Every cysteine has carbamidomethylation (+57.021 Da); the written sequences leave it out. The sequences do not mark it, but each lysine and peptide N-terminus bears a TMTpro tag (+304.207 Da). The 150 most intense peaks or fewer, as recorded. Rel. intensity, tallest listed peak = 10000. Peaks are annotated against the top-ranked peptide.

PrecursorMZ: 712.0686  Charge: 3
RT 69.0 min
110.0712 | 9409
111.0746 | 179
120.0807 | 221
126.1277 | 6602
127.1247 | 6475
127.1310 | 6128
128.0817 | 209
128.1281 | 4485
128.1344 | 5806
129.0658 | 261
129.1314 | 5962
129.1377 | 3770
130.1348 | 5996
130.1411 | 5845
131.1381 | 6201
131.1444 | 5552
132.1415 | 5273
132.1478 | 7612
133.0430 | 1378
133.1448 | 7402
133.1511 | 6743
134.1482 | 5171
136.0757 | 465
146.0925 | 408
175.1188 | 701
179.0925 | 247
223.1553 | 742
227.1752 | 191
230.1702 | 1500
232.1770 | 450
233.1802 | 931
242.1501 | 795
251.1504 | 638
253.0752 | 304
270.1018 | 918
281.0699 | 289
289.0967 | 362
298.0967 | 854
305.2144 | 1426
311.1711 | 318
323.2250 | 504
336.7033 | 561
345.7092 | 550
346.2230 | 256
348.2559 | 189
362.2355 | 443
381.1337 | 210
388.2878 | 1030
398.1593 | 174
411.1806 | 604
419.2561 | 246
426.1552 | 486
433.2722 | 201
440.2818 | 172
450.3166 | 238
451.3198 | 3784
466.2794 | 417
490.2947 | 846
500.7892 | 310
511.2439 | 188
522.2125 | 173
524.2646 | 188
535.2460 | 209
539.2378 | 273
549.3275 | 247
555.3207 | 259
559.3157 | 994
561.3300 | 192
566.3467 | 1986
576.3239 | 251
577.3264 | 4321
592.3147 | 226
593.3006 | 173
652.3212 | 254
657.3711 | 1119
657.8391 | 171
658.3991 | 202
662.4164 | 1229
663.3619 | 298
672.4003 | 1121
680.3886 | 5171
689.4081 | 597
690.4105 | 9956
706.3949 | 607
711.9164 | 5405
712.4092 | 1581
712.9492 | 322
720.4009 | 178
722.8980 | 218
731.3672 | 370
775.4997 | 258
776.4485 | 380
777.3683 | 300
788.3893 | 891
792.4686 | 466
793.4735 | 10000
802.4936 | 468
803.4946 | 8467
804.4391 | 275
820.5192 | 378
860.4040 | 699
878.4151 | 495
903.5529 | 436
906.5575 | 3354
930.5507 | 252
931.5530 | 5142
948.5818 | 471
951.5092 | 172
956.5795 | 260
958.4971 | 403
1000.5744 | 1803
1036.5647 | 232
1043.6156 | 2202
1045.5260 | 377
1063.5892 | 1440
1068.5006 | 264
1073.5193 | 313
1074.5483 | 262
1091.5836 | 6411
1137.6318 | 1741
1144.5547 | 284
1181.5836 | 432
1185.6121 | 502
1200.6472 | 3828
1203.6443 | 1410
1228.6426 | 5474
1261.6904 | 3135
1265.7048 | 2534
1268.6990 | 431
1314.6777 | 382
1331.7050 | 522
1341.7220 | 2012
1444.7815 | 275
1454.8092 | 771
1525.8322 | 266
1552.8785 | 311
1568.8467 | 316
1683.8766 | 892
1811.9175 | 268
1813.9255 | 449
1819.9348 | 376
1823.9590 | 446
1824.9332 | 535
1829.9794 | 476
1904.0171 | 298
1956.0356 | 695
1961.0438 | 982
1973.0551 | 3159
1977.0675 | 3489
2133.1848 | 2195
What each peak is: 451.32 (y1 +K); 566.35 (y2 +D); 680.39 (y3 +N); 793.47 (y4 +L); 906.56 (y5 +I); 1043.62 (y6 +H); 1203.64 (y7 +C); 1331.71 (y8 +Q); 1444.78 (y9 +I); 722.90 (y9 2+); 362.24 (b1 +G); 419.26 (b2 +G); 490.29 (b3 +A); 577.33 (b4 +S); 690.41 (b5 +I); 803.49 (b6 +I); 931.55 (b7 +Q); 1091.58 (b8 +C); 1228.64 (b9 +H); 1341.72 (b10 +I); 1454.81 (b11 +L); 1568.85 (b12 +N); 1683.88 (b13 +D); 663.36 (y3-NH3); 776.45 (y4-NH3); 1314.68 (y8-NH3); 657.84 (y8-NH3 2+); 559.32 (b4-H2O); 672.40 (b5-H2O); 1074.55 (b8-NH3); 549.33 (a4); 662.42 (a5); 775.50 (a6); 903.55 (a7); 1063.59 (a8); 1200.65 (a9); 706.39 (p-NH3 3+); 129.07 (GA internal); 223.16 (HI-CO internal); 227.18 (II internal); 242.15 (IQ internal); 251.15 (HI internal); 270.10 (CH-CO internal); 289.10 (QC internal); 298.10 (CH internal); 411.18 (CHI internal); 426.16 (QCH internal); 524.26 (CHIL internal); 539.24 (IQCH internal); 110.07 (immonium H); 133.04 (immonium C(cam)); 305.21 (tag ion); 126.13 (tag reporter); 127.12 (tag reporter); 127.13 (tag reporter); 128.13 (tag reporter); 128.13 (tag reporter); 129.13 (tag reporter); 129.14 (tag reporter); 130.13 (tag reporter); 130.14 (tag reporter); 131.14 (tag reporter); 131.14 (tag reporter); 132.14 (tag reporter); 132.15 (tag reporter); 133.14 (tag reporter); 133.15 (tag reporter); 134.15 (tag reporter); 111.07 (immonium H iso1)
Sequence: GGASIIQCHILNDK, firm, 99%
Elemental formula: C80[13C]14H158N22[15N]4O27S | Calculated monoisotopic mass: 2133.1862 Da | Precursor error: -1.0 ppm | Matched intensity: 79% | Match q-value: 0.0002 | Source protein: WD repeat-containing protein 48 (Wdr48, A6I3Y0) | Residues: 359-372 | Neutral mass: 2133.184 Da | Residues whose order the peaks leave open: none

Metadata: The sample material stems from Rattus norvegicus. Sample conditions: material: hippocampus; time: young adult (8 weeks old at start); tmt mix: ethanol gavage and water gavage rats; fraction: 8. Proteins were subjected to digestion with trypsin. MS/MS acquired on Q Exactive HF.